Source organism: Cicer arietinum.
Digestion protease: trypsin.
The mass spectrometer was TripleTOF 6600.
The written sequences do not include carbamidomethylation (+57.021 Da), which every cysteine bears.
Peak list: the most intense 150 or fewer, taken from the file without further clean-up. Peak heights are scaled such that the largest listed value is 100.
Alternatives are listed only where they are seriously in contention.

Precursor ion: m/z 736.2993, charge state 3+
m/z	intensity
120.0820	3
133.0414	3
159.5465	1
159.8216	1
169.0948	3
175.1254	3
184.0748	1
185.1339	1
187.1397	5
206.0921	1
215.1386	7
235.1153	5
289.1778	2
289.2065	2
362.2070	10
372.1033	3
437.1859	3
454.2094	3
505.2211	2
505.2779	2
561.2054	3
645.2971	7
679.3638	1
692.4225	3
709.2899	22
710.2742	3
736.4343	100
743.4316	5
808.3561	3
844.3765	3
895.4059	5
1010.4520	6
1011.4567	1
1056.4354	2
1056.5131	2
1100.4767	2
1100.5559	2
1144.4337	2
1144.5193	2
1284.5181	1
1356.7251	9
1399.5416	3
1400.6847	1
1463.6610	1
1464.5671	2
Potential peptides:
- DNNPHFGIDCNDVGTNDM[+15.9949]R (prob. 90%)
Modified residues: oxidation on M18
Share of listed intensity explained: 24%
Bond coverage: 6 of 18
From protein: T-complex protein 1 subunit epsilon (LOC101500765, A0A1S2YCZ4)
Species: Cicer arietinum
Precursor neutral mass: 2205.876 Da
Interpreted peaks: 120.0820 is imm(F), 437.1859 is y3, 561.2054 is b5-NH3, 645.2971 is y6-CH4SO, 709.2899 is y6, 808.3561 is y7, 895.4059 is b8, 1010.4520 is b9, 1011.4567 is b9 isotope, 1284.5181 is b11, 1399.5416 is b12, 1464.5671 is y13-H2O